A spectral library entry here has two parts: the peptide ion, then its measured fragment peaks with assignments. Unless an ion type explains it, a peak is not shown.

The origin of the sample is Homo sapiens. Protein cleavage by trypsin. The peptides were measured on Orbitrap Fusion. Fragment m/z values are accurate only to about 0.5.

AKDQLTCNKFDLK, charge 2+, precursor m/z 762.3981
129.17;1.00 [y1-H2O]|147.10;0.33 [y1]|200.19;0.21 [b2]|242.18;0.13 [y2-H2O]|260.16;0.69 [y2]|297.32;0.08 [b3-H2O]|315.22;0.20 [b3]|357.14;0.15 [y3-H2O]|375.30;0.18 [y3]|426.20;0.15 [b4-NH3]
443.32;0.11 [b4]|502.02;0.08 [b9^2]|504.39;0.10 [y4-H2O]|522.18;0.16 [y4]|528.31;0.08 [a5]|538.26;0.09 [b5-H2O]|539.35;0.11 [b5-NH3]|556.40;0.13 [b5]|605.41;0.10 [y10^2]|639.49;0.11 [b6-H2O]
657.34;0.08 [b6]|662.84;0.29 [y11^2]|680.52;0.07 [b12-H2O^2]|726.97;0.20 [y12^2]|753.48;0.36 [p-H2O^2]|764.58;0.08 [y6]|867.35;0.16 [y7]|968.47;0.47 [y8]|969.53;0.16 [y8 M+1]|1081.59;0.18 [y9]
1192.71;0.12 [y10-NH3]|1209.82;0.10 [y10]|1247.55;0.09 [b11-NH3]|1264.68;0.23 [b11]|1265.63;0.16 [b11 M+1]|1324.76;0.17 [y11]|1325.70;0.14 [y11 M+1]
Certainty: 99%